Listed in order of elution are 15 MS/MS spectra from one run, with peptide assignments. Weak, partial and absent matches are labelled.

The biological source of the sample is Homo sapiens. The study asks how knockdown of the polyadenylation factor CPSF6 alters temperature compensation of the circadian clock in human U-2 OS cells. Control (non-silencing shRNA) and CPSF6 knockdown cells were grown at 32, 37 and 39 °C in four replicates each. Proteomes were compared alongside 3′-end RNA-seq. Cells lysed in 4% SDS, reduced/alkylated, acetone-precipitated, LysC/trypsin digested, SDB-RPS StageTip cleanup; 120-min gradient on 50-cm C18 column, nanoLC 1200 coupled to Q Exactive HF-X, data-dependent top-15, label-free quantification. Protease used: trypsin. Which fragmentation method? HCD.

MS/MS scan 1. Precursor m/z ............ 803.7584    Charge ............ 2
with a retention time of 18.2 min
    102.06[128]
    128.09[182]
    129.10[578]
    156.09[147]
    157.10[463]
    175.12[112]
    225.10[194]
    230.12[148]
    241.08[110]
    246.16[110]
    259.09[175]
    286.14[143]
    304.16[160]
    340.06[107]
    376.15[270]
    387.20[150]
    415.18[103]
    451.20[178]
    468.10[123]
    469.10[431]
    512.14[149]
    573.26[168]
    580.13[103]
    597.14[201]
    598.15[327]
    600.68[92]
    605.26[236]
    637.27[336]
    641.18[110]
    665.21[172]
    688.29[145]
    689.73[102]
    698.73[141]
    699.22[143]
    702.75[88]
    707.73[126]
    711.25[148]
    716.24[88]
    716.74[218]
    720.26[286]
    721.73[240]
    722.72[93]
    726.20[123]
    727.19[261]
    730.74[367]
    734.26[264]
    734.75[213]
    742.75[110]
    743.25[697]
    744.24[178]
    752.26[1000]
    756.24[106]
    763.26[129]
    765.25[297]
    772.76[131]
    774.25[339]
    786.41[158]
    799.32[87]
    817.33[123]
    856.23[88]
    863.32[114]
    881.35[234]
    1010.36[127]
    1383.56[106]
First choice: GVEEEEEDGEM[Oxidation]RE and an iron(III) ion in place of three protons (+52.911 Da), position not fixed by the fragments, probability 90%
Protein: Small nuclear ribonucleoprotein F (SNRPF, P62306)
Residues: 74-86
Taxon: Homo sapiens
Fragment assignments: 304.16 y2 | 451.20 y3 | 637.27 y5 | 881.35 y7 | 1010.36 y8 | 157.10 b2 | 286.14 b3 | 468.10 b4 | 597.14 b5 | 573.26 y5-CH4SO | 688.29 y6-CH4SO | 817.33 y7-CH4SO | 863.32 y7-H2O | 129.10 a2 | 102.06 immonium E

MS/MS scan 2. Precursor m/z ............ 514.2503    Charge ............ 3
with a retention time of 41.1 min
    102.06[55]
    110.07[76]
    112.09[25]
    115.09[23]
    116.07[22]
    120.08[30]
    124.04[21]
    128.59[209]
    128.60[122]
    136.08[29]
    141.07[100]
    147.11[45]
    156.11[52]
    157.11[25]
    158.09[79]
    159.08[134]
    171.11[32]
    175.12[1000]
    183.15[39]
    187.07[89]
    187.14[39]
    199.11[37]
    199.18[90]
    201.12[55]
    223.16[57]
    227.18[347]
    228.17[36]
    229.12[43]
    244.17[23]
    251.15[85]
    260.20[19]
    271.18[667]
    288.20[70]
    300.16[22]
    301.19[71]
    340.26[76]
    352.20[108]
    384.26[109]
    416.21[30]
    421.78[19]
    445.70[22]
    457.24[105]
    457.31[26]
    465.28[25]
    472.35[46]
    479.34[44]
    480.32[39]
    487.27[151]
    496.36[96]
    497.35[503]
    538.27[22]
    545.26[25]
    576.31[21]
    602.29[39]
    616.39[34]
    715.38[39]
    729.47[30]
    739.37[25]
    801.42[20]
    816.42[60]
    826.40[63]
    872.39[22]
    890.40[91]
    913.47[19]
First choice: GETIHIPTM[Oxidation]EN[Deamidated]GPK, probability 85%
Elemental formula: C65H105N17O24S
Monoisotopic mass: 1539.7239 Da
Bonds covered: 8 of 13
Protein: Branched-chain-amino-acid aminotransferase, cytosolic (BCAT1, P54687)
Residues: 347-360
Taxon: Homo sapiens
Fragment assignments: 147.11 y1 | 244.17 y2 | 301.19 y3 | 416.21 y4 | 545.26 y5 | 890.40 y8 | 445.70 y8^2+ | 187.07 b2 | 538.27 b5 | 826.40 y8-CH4SO | 872.39 y8-H2O | 159.08 a2 | 102.06 immonium E | 110.07 immonium H

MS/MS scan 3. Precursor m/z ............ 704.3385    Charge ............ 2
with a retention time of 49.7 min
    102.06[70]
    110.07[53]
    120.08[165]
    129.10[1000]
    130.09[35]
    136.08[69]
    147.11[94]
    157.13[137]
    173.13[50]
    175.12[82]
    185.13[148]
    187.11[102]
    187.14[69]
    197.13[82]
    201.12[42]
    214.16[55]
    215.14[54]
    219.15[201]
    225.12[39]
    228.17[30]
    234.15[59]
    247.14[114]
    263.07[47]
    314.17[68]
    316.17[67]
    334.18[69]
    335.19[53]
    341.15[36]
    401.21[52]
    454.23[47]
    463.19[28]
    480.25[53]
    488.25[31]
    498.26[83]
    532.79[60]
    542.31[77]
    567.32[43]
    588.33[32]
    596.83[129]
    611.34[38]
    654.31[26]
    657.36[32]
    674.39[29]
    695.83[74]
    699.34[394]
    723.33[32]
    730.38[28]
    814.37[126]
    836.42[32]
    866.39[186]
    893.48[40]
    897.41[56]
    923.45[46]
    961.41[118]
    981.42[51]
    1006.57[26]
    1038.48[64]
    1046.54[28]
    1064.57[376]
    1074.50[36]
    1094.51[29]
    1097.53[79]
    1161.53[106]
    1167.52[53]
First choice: no reliable match

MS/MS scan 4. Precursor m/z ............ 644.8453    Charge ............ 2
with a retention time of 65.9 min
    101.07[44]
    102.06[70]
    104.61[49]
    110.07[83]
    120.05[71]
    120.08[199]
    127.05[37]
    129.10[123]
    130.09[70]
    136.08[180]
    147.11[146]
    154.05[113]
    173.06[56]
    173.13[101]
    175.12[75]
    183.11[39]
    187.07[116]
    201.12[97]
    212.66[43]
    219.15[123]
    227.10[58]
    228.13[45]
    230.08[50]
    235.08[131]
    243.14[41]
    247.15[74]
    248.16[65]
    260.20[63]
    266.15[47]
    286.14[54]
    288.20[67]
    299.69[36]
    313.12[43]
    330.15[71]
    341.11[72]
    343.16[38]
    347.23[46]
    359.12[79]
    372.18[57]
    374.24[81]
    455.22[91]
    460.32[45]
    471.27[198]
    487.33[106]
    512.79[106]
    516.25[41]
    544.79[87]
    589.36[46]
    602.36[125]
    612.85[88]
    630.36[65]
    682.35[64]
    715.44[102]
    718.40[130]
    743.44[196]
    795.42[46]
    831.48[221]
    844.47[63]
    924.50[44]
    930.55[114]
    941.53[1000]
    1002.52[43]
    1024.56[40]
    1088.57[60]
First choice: none found

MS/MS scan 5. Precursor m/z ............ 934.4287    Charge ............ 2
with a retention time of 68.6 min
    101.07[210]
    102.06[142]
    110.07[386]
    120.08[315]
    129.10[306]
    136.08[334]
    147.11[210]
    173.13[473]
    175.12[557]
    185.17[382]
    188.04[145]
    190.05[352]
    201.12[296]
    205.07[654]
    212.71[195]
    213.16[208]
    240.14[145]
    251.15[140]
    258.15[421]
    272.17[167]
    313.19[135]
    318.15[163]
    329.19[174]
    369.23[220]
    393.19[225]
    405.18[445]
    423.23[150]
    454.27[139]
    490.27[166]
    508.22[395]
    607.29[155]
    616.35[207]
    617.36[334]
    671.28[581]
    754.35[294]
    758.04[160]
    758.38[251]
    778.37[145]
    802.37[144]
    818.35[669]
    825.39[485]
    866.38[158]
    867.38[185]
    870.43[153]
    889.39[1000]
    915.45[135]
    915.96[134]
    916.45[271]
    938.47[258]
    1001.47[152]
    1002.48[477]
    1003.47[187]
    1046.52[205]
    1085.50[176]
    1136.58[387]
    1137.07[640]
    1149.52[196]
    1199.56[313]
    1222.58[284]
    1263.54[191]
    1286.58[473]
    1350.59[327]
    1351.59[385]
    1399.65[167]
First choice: TVGMLSNM[Dioxidation]IAFYDM[Oxidation]AR, probability 90%
Elemental formula: C79H126N20O26S3
Monoisotopic mass: 1866.8314 Da
Bonds covered: 9 of 15
Protein: V-type proton ATPase catalytic subunit A (ATP6V1A, P38606)
Residues: 537-552
Taxon: Homo sapiens
Fragment assignments: 175.12 y1 | 393.19 y3 | 508.22 y4 | 671.28 y5 | 818.35 y6 | 889.39 y7 | 1002.48 y8 | 201.12 b2 | 258.15 b3 | 866.38 b8 | 607.29 y5-CH4SO | 825.39 y7-CH4SO | 938.47 y8-CH4SO | 240.14 b3-H2O | 173.13 a2 | 120.08 immonium F | 136.08 immonium Y

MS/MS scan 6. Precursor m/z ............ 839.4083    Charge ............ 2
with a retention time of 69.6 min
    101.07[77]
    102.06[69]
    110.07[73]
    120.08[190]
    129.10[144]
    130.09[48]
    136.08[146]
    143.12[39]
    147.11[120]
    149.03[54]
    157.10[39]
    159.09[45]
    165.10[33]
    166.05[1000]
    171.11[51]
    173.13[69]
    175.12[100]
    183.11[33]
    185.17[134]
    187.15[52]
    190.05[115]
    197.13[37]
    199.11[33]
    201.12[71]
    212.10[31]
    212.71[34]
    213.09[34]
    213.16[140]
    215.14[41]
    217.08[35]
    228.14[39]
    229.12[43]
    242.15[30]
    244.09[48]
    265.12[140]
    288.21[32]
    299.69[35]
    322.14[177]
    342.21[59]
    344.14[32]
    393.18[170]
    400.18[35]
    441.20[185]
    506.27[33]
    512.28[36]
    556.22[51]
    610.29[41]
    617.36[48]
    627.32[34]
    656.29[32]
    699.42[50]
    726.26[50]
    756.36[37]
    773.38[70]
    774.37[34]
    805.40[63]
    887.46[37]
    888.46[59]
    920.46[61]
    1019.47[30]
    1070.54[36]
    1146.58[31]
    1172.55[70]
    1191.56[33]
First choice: VIESTQDLGNDLAGVM[Oxidation], probability 90%
Elemental formula: C69H116N18O28S
Monoisotopic mass: 1676.7927 Da
Bonds covered: 7 of 15
Protein: Spectrin beta chain, non-erythrocytic 1 (SPTBN1, Q01082)
Residues: 977-992
Taxon: Homo sapiens
Fragment assignments: 166.05 y1 | 265.12 y2 | 322.14 y3 | 393.18 y4 | 506.27 y5 | 213.16 b2 | 342.21 b3 | 1172.55 b11 | 201.12 y2-CH4SO | 512.28 b5-H2O | 185.17 a2 | 228.14 AGV internal | 242.15 LAG internal | 400.18 DLGN internal | 101.07 immonium Q | 102.06 immonium E

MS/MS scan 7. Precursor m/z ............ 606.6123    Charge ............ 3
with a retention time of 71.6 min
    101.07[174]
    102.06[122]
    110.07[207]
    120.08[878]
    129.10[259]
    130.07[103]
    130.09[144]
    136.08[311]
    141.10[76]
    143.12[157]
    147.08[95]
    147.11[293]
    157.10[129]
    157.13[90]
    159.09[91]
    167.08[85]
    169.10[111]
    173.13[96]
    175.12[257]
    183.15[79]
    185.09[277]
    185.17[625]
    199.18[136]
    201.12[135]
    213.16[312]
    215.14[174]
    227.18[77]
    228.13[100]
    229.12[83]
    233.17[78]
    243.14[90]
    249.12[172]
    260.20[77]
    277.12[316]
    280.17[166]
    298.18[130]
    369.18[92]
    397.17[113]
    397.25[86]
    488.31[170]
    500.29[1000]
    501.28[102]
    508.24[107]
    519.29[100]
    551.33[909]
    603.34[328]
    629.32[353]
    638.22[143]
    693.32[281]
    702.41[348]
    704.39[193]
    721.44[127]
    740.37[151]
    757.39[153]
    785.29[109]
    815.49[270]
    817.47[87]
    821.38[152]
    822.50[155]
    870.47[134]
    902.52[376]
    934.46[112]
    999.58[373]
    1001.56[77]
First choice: IDDMM[Dioxidation]FVLQGQWM[Oxidation]R, probability 35%; or IDDM[Dioxidation]MFVLQGQWM[Oxidation]R, probability 30%
The fragments leave the site open.
Fragment assignments (best match): 175.12 y1 | 508.24 y3 | 693.32 y5 | 821.38 y6 | 934.46 y7 | 229.12 b2 | 638.22 b5 | 785.29 b6 | 629.32 y5-CH4SO | 870.47 y7-CH4SO | 201.12 a2 | 101.07 immonium Q | 120.08 immonium F | 159.09 immonium W

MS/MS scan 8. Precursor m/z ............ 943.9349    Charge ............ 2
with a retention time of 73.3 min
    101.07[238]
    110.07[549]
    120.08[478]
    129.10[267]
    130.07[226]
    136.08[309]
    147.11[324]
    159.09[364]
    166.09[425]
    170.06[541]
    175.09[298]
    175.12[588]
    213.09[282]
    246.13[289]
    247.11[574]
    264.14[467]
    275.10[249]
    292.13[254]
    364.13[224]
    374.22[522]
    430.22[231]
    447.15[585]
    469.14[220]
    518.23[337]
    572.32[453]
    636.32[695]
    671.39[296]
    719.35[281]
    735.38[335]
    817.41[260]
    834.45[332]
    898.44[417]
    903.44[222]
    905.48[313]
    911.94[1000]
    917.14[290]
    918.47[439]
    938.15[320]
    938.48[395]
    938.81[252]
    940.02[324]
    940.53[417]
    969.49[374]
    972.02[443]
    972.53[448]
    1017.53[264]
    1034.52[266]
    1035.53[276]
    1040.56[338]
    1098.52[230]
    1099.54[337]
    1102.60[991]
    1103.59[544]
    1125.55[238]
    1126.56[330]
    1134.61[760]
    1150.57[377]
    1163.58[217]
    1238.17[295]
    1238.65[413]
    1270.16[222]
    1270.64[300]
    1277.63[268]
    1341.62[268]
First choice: WPDFN[Deamidated]QEAYVGGTM[Oxidation]VR, probability 50%; or WPDFNQEAYVGGTM[Oxidation]VR as its M+1 isotope, probability 35%; or WPDFNQ[Deamidated]EAYVGGTM[Oxidation]VR, probability 5%
Protein: Polypeptide N-acetylgalactosaminyltransferase 2 (GALNT2, Q10471)
Residues: 78-93
Taxon: Homo sapiens
Fragment assignments (best match): 175.12 y1 | 636.32 y6 | 735.38 y7 | 898.44 y8 | 969.49 y9 | 1098.52 y10 | 1341.62 y12 | 572.32 y6-CH4SO | 834.45 y8-CH4SO | 905.48 y9-CH4SO | 101.07 immonium Q | 120.08 immonium F | 136.08 immonium Y | 159.09 immonium W

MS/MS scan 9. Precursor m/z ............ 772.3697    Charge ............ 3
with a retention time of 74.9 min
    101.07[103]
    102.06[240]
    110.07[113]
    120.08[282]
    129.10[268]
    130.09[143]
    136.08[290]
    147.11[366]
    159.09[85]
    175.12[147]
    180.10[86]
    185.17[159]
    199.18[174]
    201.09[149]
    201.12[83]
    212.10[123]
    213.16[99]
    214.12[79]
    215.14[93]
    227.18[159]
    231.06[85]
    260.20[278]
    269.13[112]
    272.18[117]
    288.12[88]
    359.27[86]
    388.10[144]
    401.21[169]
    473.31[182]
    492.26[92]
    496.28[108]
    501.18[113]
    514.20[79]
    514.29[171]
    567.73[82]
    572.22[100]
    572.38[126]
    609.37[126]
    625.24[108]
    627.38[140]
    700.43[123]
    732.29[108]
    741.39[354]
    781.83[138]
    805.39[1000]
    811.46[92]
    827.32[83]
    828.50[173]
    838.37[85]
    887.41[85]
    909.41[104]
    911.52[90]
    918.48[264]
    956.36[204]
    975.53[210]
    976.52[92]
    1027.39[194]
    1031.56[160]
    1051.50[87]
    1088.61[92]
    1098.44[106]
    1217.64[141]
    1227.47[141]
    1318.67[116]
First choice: NPGVGN[Deamidated]GDDEAAELM[Oxidation]QQVNVLK, probability 90%
Elemental formula: C95H155N27O38S
Monoisotopic mass: 2314.0747 Da
Bonds covered: 15 of 21
Protein: Microtubule-associated protein RP/EB family member 1 (MAPRE1, Q15691)
Residues: 183-204
Taxon: Homo sapiens
Fragment assignments: 147.11 y1 | 260.20 y2 | 359.27 y3 | 473.31 y4 | 572.38 y5 | 700.43 y6 | 828.50 y7 | 975.53 y8 | 1088.61 y9 | 1217.64 y10 | 212.10 b2 | 269.13 b3 | 827.32 b9 | 956.36 b10 | 1027.39 b11 | 1098.44 b12 | 1227.47 b13 | 129.10 y1-H2O | 130.09 y1-NH3 | 811.46 y7-NH3 | 214.12 GVG internal | 101.07 immonium Q | 102.06 immonium E

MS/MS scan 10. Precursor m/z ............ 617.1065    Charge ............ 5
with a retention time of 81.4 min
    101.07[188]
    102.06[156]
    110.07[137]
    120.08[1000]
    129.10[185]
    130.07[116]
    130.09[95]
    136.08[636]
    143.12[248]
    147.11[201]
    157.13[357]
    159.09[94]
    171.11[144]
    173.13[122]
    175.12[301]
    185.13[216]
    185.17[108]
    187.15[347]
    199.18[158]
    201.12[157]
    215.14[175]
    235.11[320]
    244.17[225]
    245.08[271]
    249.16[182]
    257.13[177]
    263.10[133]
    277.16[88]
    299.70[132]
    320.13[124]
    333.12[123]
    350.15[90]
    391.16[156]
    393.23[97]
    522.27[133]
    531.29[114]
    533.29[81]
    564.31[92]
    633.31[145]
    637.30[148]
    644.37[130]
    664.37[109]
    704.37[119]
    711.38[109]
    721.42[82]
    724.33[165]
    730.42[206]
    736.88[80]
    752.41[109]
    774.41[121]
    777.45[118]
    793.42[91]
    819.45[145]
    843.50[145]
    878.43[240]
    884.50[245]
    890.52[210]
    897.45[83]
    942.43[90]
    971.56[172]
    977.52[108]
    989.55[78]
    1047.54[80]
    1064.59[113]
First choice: TLQEVHFLLHPSDHENIQAFSDEFAR as its M+1 isotope, probability 80%; or TLQEVHFLLHPSDHEN[Deamidated]IQAFSDEFAR, probability 5%
Deamidation and a 13C precursor both add about 1 Da.
Protein: Protein mono-ADP-ribosyltransferase PARP14 (PARP14, Q460N5)
Residues: 1163-1188
Taxon: Homo sapiens
Fragment assignments (best match): 175.12 y1 | 393.23 y3 | 522.27 y4 | 637.30 y5 | 724.33 y6 | 942.43 y8 | 215.14 b2 | 633.31 b16^3+ | 1064.59 b9-NH3 | 187.15 a2 | 101.07 immonium Q | 102.06 immonium E | 110.07 immonium H | 120.08 immonium F

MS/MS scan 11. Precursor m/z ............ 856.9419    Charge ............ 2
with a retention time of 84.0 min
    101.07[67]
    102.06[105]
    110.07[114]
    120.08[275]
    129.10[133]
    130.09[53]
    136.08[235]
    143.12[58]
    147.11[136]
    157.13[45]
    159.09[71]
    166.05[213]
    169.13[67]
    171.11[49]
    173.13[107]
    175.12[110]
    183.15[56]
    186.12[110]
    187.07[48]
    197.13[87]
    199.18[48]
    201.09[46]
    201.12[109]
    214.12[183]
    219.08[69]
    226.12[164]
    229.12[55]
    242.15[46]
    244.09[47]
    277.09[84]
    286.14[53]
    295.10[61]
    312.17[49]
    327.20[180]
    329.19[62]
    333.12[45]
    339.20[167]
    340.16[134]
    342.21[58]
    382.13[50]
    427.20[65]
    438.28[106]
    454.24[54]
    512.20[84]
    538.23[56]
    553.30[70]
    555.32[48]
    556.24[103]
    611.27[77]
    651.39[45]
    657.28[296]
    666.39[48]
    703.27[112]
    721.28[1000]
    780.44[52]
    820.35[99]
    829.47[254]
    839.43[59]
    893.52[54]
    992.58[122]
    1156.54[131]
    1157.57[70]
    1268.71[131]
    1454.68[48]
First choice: NVLLDPQLVPGGGASEM[Oxidation], probability 90%
Elemental formula: C73H121N19O26S
Monoisotopic mass: 1711.8451 Da
Bonds covered: 9 of 16
Protein: T-complex protein 1 subunit gamma (CCT3, P49368)
Residues: 400-416
Taxon: Homo sapiens
Fragment assignments: 166.05 y1 | 295.10 y2 | 382.13 y3 | 721.28 y8 | 820.35 y9 | 214.12 b2 | 327.20 b3 | 555.32 b5 | 780.44 b7 | 893.52 b8 | 992.58 b9 | 277.09 y2-H2O | 657.28 y8-CH4SO | 703.27 y8-H2O | 186.12 a2 | 339.20 PQL internal | 340.16 PGGGA internal | 342.21 LLD internal | 427.20 PGGGAS internal | 438.28 PQLV internal | 101.07 immonium Q | 102.06 immonium E

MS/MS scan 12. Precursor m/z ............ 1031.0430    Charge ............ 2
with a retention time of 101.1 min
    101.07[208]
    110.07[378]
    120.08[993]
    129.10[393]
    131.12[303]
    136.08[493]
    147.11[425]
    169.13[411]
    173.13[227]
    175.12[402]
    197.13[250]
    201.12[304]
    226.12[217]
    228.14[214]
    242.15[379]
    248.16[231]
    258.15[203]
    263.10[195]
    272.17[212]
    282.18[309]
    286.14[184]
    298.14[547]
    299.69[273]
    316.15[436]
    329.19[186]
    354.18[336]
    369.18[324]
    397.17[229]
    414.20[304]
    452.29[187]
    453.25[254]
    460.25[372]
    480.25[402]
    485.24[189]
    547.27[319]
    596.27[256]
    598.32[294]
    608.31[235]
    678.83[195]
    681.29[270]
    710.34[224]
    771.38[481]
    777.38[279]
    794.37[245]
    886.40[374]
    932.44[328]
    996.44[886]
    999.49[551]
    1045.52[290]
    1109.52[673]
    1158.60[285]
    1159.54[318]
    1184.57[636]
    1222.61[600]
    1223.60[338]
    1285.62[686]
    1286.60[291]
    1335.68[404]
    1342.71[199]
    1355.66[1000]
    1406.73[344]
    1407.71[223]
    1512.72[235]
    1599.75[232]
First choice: LQN[Deamidated]GLQALLISDLSNM[Oxidation]EGK, probability 90%
Elemental formula: C87H149N23O32S
Monoisotopic mass: 2060.0460 Da
Bonds covered: 10 of 18
Protein: Nardilysin (NRDC, O43847)
Residues: 118-136
Taxon: Homo sapiens
Fragment assignments: 147.11 y1 | 681.29 y6 | 794.37 y7 | 996.44 y9 | 1109.52 y10 | 1222.61 y11 | 1335.68 y12 | 1406.73 y13 | 242.15 b2 | 414.20 b4 | 129.10 y1-H2O | 316.15 y3-NH3 | 932.44 y9-CH4SO | 1045.52 y10-CH4SO | 397.17 b4-NH3 | 329.19 a3 | 286.14 N[Deamidated]GL internal | 101.07 immonium Q

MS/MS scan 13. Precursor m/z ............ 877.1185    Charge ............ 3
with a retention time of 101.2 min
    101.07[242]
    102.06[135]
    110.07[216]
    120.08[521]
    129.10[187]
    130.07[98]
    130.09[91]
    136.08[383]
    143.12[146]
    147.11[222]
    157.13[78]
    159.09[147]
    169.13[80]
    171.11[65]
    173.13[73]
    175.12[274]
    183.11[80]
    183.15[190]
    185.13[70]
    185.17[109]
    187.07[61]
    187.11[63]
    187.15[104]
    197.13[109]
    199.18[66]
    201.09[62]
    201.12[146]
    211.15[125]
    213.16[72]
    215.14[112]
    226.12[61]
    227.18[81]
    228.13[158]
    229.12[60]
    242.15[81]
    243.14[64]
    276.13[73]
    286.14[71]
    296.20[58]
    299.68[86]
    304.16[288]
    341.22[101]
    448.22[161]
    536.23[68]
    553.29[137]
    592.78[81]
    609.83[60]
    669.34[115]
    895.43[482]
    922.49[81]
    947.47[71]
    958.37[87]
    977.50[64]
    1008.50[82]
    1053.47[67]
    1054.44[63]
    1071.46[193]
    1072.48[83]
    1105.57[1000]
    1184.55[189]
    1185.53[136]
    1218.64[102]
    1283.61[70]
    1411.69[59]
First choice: LNN[Deamidated]DDNVDGLLVQLPLPEHIDER, probability 35%; or LNNDDN[Deamidated]VDGLLVQLPLPEHIDER, probability 35%; or LN[Deamidated]NDDNVDGLLVQLPLPEHIDER, probability 25%
The fragments leave the site open.
Protein: Bifunctional methylenetetrahydrofolate dehydrogenase/cyclohydrolase, mitochondrial (MTHFD2, P13995)
Residues: 120-142
Taxon: Homo sapiens
Fragment assignments (best match): 175.12 y1 | 304.16 y2 | 669.34 y5 | 895.43 y7 | 448.22 y7^2+ | 1008.50 y8 | 1105.57 y9 | 553.29 y9^2+ | 1218.64 y10 | 609.83 y10^2+ | 922.49 y16^2+ | 228.13 b2 | 958.37 b9 | 1071.46 b10 | 1184.55 b11 | 1283.61 b12 | 1411.69 b13 | 1053.47 b10-H2O | 1054.44 b10-NH3 | 143.12 GL-CO internal | 171.11 GL internal | 183.15 LP-CO internal | 185.17 LV-CO internal | 199.18 LL-CO internal | 201.12 ID-CO internal | 211.15 LP internal | 213.16 LV internal | 227.18 LL internal | 229.12 ID internal | 242.15 QL internal | 286.14 DGL internal | 341.22 LVQ internal | 101.07 immonium Q | 102.06 immonium E | 110.07 immonium H

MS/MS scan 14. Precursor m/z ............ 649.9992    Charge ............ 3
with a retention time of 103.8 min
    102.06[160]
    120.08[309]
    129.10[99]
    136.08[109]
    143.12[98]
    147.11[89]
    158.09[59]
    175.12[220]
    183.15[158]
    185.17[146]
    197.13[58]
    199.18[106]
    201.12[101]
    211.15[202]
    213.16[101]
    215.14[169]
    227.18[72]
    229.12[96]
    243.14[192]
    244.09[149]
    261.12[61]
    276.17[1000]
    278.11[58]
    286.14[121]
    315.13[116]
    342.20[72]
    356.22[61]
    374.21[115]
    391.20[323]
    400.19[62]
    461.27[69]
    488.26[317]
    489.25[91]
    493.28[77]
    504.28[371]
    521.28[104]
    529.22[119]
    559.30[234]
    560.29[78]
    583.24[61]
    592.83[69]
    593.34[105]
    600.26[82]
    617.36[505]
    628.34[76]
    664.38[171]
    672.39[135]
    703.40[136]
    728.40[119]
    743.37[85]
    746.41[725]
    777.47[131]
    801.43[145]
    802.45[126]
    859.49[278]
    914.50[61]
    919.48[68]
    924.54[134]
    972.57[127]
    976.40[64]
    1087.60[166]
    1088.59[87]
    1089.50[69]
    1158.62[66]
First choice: DGLNEAW[Trp->Kynurenin]ADLLELIDTR, probability 85%
Elemental formula: C84H134N22O31
Monoisotopic mass: 1946.9585 Da
Bonds covered: 13 of 16
Protein: Spectrin beta chain, non-erythrocytic 1 (SPTBN1, Q01082)
Residues: 1781-1797
Taxon: Homo sapiens
Fragment assignments: 175.12 y1 | 276.17 y2 | 391.20 y3 | 504.28 y4 | 617.36 y5 | 746.41 y6 | 859.49 y7 | 972.57 y8 | 1087.60 y9 | 286.14 b3 | 400.19 b4 | 529.22 b5 | 600.26 b6 | 976.40 b9 | 1089.50 b10 | 158.09 y1-NH3 | 728.40 y6-H2O | 583.24 b6-NH3 | 199.18 LL-CO internal | 201.12 DL-CO internal | 215.14 LE-CO internal | 227.18 LL internal | 229.12 DL internal | 243.14 LE internal | 244.09 NE internal | 315.13 NEA internal | 342.20 DLL internal | 356.22 LLE internal | 102.06 immonium E

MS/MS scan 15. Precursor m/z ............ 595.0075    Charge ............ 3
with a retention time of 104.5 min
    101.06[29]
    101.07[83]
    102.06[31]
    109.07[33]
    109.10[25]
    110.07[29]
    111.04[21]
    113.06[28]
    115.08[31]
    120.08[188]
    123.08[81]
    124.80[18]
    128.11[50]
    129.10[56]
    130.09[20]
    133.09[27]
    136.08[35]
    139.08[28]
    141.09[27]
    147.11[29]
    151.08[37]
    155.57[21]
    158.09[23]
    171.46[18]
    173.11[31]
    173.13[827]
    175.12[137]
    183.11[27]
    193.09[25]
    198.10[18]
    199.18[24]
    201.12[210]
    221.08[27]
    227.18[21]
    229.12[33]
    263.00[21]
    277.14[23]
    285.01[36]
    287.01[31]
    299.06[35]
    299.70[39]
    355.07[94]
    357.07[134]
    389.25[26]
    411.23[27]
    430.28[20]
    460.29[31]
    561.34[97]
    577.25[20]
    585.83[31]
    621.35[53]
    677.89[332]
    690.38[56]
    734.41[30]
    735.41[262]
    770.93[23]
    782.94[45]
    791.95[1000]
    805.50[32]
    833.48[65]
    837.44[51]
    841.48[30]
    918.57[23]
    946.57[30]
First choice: no peptide assigned